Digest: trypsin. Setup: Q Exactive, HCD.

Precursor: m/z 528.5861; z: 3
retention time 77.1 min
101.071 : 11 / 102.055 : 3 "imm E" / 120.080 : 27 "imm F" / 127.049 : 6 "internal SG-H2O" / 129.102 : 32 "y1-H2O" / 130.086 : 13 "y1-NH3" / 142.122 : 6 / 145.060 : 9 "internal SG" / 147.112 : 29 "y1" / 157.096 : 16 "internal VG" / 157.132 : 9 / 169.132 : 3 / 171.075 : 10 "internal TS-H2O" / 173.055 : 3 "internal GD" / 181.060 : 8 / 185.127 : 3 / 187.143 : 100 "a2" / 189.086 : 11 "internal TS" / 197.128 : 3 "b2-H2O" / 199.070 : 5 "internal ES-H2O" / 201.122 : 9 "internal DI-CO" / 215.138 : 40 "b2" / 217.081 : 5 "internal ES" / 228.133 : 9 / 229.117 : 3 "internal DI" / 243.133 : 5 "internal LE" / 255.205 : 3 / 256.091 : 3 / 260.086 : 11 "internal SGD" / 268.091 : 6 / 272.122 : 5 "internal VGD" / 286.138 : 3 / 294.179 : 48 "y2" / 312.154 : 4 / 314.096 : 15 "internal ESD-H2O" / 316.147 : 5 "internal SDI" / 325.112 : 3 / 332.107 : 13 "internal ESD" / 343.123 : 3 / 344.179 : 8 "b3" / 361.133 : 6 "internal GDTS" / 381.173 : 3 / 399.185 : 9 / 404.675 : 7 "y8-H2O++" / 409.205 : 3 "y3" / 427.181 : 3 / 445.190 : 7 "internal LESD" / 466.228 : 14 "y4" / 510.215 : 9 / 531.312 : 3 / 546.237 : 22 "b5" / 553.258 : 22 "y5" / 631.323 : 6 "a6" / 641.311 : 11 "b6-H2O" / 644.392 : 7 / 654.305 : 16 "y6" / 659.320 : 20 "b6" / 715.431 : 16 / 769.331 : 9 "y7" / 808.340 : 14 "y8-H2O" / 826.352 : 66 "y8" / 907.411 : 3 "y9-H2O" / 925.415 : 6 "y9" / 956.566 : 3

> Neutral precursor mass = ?
The calculation (m/z − 1.00728) × 3 returns 1582.736 Da.

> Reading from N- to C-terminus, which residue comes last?
K = lysine.

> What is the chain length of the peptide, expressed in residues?
Residues: 15.

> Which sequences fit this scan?
1. TLESDIVGDTSGDFK, very high, 99%